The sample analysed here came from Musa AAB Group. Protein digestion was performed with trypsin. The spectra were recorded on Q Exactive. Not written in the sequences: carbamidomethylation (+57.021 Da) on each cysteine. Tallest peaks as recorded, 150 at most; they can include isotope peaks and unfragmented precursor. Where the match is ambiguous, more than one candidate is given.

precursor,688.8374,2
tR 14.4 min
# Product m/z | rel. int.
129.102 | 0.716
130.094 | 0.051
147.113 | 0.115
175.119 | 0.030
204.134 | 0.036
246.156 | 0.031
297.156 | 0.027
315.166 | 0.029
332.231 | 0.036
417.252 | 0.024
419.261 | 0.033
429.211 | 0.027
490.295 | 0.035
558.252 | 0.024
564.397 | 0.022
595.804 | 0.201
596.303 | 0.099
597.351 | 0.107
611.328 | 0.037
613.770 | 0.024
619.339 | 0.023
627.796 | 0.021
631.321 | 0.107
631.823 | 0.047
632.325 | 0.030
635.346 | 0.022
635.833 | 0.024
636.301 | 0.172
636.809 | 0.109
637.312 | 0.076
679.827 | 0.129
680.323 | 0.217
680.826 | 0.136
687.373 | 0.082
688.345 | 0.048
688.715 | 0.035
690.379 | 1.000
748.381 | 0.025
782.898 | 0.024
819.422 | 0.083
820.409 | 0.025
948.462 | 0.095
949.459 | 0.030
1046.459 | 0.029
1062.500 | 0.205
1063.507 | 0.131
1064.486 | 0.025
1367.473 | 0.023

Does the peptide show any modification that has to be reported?
No, there is none to report.

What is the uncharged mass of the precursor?
Computed: 1375.660 Da. Method: (m/z − 1.00728) × 2.

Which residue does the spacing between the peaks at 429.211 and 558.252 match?
Taking the difference yields 129.041, in agreement with glutamate (E), residue mass 129.043.

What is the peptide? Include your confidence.
DAKNEAEEASGKK (very high)

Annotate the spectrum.
mz,ion
129.102,y1-H2O+
147.113,y1+
297.156,b3-H2O+
315.166,b3+
332.231,y3+
419.261,y4+
429.211,b4+
490.295,y5+
558.252,b5+
595.804,y11++
596.303,y11++ iso1
619.339,y6+
631.321,y12++
631.823,y12++ iso1
632.325,y12++ iso2
679.827,precursor-H2O++
680.323,precursor-NH3++
680.826,precursor-NH3++ iso1
748.381,y7+
819.422,y8+
948.462,y9+
949.459,y9+ iso1
1062.500,y10+
1063.507,y10+ iso1

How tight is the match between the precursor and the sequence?
The error is +1.7 ppm relative to the theoretical m/z of 688.8362.

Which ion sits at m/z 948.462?
That peak, m/z 948.462, is y9+: the last 9 residues (EAEEASGKK), charge 1+.